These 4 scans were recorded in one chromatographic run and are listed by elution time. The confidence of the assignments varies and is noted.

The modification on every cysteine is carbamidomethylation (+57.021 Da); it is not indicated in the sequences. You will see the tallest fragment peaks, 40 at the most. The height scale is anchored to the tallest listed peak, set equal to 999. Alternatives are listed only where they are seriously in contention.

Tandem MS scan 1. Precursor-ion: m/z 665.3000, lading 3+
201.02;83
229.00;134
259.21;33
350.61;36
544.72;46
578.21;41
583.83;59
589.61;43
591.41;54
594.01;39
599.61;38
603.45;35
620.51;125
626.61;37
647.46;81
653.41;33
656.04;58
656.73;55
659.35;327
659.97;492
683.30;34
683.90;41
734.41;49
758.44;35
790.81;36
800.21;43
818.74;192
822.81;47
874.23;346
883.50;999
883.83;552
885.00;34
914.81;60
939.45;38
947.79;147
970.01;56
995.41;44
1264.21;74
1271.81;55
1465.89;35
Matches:
* VEEGNTAMDFEPEELKR (highly likely, 90%)
Marked peaks:
| m/z | ion |
|---|---|
| 647.46 | y(10)(2+) |
| 1465.89 | y(12) |
| 818.74 | y(14)(2+) |
| 883.50 | y(15)(2+) |
| 589.61 | y(15)(3+) |
| 947.79 | y(16)(2+) |
| 229.00 | b(2) |
| 603.45 | b(11)-18(2+) |
| 201.02 | a(2) |
| 659.35 | p-18(3+) |

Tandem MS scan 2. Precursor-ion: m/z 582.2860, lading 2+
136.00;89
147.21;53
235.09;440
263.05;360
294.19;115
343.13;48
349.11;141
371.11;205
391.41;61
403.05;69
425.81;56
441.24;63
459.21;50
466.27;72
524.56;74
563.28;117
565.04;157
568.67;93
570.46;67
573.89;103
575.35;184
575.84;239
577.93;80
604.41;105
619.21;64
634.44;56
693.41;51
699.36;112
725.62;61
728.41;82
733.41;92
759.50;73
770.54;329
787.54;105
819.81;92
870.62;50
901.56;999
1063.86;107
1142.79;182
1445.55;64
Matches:
* VYMAEEFFK (almost certain, 98%)
Marked peaks:
| m/z | ion |
|---|---|
| 147.21 | y(1) |
| 294.19 | y(2) |
| 441.24 | y(3) |
| 570.46 | y(4) |
| 699.36 | y(5) |
| 770.54 | y(6) |
| 901.56 | y(7) |
| 263.05 | b(2) |
| 870.62 | b(7) |
| 235.09 | a(2) |
| 136.00 | imm Y |

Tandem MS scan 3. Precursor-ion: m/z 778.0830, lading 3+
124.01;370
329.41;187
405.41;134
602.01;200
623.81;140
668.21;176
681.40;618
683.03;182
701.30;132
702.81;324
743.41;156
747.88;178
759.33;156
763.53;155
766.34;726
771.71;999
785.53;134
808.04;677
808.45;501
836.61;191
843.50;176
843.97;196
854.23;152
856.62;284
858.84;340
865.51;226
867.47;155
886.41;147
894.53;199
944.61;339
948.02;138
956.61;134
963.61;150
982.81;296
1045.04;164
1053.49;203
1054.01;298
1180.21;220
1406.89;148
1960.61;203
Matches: none found

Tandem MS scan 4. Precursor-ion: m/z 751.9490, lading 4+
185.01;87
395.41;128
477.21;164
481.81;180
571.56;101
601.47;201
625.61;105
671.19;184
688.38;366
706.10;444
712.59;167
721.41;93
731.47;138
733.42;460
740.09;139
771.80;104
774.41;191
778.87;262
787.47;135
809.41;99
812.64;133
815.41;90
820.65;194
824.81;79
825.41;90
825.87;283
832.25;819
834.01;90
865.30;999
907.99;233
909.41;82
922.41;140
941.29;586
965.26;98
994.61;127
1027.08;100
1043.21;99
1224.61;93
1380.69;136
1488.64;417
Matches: unknown

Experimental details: The origin of the sample is Desulfonema limicola str. Jadebusen. The sample was digested using trypsin. These spectra were measured on Bruker Daltonics amaZon series. MS2 resolution: low (0.5 m/z tolerance).